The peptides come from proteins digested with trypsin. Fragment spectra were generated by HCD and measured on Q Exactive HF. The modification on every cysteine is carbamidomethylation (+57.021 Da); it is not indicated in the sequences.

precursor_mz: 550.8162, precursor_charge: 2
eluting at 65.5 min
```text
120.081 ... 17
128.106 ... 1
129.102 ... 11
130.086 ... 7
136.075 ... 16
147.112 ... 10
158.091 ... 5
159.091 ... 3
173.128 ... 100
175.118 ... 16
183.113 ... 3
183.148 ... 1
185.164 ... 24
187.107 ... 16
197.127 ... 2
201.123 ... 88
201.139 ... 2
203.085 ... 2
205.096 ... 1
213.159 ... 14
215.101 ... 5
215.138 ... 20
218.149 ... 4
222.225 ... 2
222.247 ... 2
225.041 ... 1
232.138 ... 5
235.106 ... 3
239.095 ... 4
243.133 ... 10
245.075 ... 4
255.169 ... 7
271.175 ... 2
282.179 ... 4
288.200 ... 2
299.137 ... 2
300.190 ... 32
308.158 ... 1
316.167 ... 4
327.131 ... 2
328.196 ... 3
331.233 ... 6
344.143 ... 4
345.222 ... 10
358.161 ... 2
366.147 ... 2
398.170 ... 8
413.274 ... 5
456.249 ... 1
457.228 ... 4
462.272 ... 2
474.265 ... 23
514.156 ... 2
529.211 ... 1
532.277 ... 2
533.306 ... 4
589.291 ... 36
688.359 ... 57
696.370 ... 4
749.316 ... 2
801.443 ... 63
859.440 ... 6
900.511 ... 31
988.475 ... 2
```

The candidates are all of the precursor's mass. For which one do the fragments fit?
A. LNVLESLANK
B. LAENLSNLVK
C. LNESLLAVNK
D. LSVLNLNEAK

Option D: LSVLNLNEAK.

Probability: 99%
Assignments:
- a2, 173.13
- b2, 201.12
- y7, 801.44
- y6, 688.36
- b3, 300.19
- y8, 900.51
- internal VL-CO, 185.16
- internal SV, 187.11
- internal VL, 213.16
- y1-H2O, 129.10
- y1, 147.11
- y1-NH3, 130.09
- b4, 413.27
- y2, 218.15
- b3-H2O, 282.18
- b2-H2O, 183.11